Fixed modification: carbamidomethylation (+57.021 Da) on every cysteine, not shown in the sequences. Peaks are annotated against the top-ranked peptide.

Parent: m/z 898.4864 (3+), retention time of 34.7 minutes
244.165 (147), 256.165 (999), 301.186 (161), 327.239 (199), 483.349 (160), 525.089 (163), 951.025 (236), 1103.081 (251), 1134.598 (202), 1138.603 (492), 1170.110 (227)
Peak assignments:
mz,ion
244.17,y_2+
301.19,y_3+
951.03,y_17++
1134.60,y_20++
1170.11,y_21++
256.17,b_3+
Best candidate: AALVAGM(ox)YPNLVHVDRENLVLTGPK (90%)
Mods: oxidation on M7
Chemical formula: C120H197N33O35S
Calculated mass: 2692.4371 Da
Precursor mass error: +0.1 ppm
Explained intensity: 61%
Cleavages seen: 6 of 24
Source protein: 3'-5' RNA helicase YTHDC2 (YTHDC2, Q9H6S0)
Protein's organism: Homo sapiens
Observed mass: 2692.437 Da
Residues whose order the peaks leave open: A1-L3, G6-Y8, P9-T22, P24-K25

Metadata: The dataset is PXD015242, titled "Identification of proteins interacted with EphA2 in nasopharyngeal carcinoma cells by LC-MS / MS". Organism(s): Homo sapiens. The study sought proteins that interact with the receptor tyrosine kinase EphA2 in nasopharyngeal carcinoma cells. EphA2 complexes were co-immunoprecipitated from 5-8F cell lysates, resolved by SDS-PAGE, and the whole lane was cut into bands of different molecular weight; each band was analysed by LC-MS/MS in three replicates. The sample: strain: 5-8F nasopharyngeal carcinoma cell line; material: cell lysate; health: nasopharyngeal carcinoma; extract: anti-EphA2 co-immunoprecipitate, SDS-PAGE in-gel tryptic digest. Digestion: trypsin. Instrument: Q Exactive; fragmentation: HCD.